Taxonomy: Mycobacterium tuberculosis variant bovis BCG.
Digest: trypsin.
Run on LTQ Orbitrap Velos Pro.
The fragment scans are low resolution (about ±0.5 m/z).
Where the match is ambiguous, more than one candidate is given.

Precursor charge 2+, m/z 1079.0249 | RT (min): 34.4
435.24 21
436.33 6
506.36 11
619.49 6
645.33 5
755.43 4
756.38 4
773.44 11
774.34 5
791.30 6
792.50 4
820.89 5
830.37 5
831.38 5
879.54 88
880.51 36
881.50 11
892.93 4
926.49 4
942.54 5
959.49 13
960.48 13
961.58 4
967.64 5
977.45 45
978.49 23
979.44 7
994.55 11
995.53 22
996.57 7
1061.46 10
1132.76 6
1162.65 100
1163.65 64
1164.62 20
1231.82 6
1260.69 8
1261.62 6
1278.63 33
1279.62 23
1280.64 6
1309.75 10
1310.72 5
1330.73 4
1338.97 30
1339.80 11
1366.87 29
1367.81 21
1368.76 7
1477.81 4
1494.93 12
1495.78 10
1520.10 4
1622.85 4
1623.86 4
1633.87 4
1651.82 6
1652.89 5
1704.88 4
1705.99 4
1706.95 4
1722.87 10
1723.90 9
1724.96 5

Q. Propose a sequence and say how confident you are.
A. FGTGTAQQGFPADPYLAPYR - 0.99

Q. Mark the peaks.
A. 1162.65 y10 | 879.54 y7 | 880.51 y7 isotope | 1278.63 b13 | 1366.87 y12 | 1279.62 b13 isotope | 995.53 b10 | 435.24 y3 | 1367.81 y12 isotope | 1494.93 y13 | 994.55 y8 | 506.36 y4 | 773.44 b8-H2O | 1309.75 y11 | 1495.78 y13 isotope | 1722.87 b17 | 1723.90 b17 isotope | 1260.69 b13-H2O | 996.57 b10 isotope | 1651.82 b16 | 619.49 y5 | 791.30 b8 | 645.33 b7-H2O | 1310.72 y11 isotope | 830.37 b9-H2O | 1652.89 b16 isotope | 1622.85 y14 | 1704.88 b17-H2O | 926.49 y17^2 | 1477.81 y13-NH3 | 1633.87 b16-H2O

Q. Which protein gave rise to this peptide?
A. Transmembrane protein (CAB90_01221, A0A2I7W5G2), residues 22 to 41; number of other genes with the same peptide: 1.